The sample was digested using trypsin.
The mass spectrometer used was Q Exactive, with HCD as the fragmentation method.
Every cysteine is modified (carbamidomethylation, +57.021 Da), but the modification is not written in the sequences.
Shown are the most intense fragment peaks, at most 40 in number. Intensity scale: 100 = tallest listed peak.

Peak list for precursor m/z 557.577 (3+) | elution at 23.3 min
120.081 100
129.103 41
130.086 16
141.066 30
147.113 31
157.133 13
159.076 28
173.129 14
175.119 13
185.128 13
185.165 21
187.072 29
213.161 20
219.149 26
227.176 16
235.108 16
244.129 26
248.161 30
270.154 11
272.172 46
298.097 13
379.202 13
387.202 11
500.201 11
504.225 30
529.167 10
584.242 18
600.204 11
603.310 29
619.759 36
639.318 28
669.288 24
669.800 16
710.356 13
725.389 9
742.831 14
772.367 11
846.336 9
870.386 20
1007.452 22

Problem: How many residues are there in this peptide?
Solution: Residues: 14.

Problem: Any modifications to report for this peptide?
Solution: The answer is no.

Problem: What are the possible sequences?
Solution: {"ADFVACHCAPYMTK": 0.99}

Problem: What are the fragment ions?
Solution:
120.081 imm. F
129.103 y1-H2O
130.086 y1-NH3
147.113 y1
159.076 a2
187.072 b2
248.161 y2
298.097 int CH
379.202 y3
504.225 y8²⁺
529.167 int ACHC
584.242 y9²⁺
619.759 y10²⁺
639.318 y5
669.288 y11²⁺
710.356 y6
742.831 y12²⁺
870.386 y7
1007.452 y8

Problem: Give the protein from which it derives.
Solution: Pyruvate:ferredoxin oxidoreductase (nifJ, B0MBA7, Anaerostipes caccae), residues 480 to 493.

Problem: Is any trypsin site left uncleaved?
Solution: None were missed.